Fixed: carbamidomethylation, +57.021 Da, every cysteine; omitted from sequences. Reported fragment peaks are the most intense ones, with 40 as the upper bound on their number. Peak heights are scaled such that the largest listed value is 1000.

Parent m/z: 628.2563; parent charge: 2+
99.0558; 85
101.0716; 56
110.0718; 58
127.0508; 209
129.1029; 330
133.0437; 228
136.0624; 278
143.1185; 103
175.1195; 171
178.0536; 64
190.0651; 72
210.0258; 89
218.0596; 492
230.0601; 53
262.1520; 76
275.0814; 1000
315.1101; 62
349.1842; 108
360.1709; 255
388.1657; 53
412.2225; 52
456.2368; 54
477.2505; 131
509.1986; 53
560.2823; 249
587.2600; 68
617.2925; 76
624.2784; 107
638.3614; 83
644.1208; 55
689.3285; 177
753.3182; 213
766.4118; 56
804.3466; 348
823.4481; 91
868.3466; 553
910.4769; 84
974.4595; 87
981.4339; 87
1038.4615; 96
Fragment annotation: 101.0716 -> immonium Q | 133.0437 -> a1 | 175.1195 -> y1 | 190.0651 -> a2 | 218.0596 -> b2 | 262.1520 -> y2 | 275.0814 -> b3 | 349.1842 -> y3 | 360.1709 -> a4 | 388.1657 -> b4 | 560.2823 -> y5-CH4SO | 624.2784 -> y5 | 753.3182 -> y6 | 804.3466 -> y7-CH4SO | 868.3466 -> y7 | 974.4595 -> y9-CH4SO | 981.4339 -> y8 | 1038.4615 -> y9
Candidates, best first: {"CGGIDEM[Oxidation]QSSR": "99%"}
Modified residues: oxidation on M7; Formula: C46H78N16O21S2; Precursor error: +0.9 ppm; From protein: Zinc finger protein 148 (ZNF148, Q9UQR1); Residues: 14-24; Organism: Homo sapiens

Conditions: The sample is from Homo sapiens. The sample: treatment: SP1 motif DNA; method: label-free; reduction/alkylation: DTT and iodoacetamide. The protease used was trypsin. Fragmentation: HCD.